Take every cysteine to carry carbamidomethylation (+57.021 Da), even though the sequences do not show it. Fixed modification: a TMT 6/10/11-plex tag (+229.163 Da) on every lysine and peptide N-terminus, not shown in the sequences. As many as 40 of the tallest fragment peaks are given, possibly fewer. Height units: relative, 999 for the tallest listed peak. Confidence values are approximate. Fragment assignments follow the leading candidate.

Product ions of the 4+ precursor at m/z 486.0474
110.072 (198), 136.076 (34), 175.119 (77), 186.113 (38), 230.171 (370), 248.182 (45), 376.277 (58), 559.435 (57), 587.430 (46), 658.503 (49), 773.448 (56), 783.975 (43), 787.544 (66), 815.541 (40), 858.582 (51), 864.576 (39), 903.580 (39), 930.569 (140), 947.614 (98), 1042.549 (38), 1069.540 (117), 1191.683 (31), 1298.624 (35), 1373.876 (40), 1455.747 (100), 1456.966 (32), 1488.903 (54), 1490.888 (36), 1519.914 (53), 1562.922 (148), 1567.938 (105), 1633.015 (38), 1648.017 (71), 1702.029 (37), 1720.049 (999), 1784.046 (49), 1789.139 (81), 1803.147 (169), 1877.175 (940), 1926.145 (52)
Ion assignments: y1+ = 376.28, y3+ = 864.58, b1+ = 587.43, b3+ = 815.54, b4+ = 930.57, y4-CH4SO+ = 947.61, y6-CH4SO+ = 1191.68, a1+ = 559.44, a2+ = 658.50, a3+ = 787.54, cleaved tag = 230.17
Sequence: KVEDM[Oxidation]MKK
Confidence in the match: strong
Other contenders: KVEDMM[Oxidation]KK, very weak
Precursor mass error: -0.3 ppm | Intensity explained: 21% | Bond coverage: 5 of 7 | Source protein: Elongation factor 2 (EEF2, P13639) | Organism: Homo sapiens | Measured neutral mass: 1940.160 Da | Order not fixed by the main ion series: V2-E3, M6-K7

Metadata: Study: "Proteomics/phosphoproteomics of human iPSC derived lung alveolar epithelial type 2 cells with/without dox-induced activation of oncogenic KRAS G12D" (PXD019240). Derived from Homo sapiens. Recorded for this sample: strain: iPSC line with NKX2-1 GFP and SFTPC tdTomato reporters; material: iPSC-derived alveolar epithelial type 2 cells; genotype: doxycycline-inducible KRAS G12D in AAVS1; extract: whole proteome; tmt mix: doxycycline vs vehicle. Proteolytic enzyme: trypsin. The peptides were measured on Q Exactive HF-X. Multiply charged fragments may be listed at their singly charged m/z, since the data were charge-deconvoluted.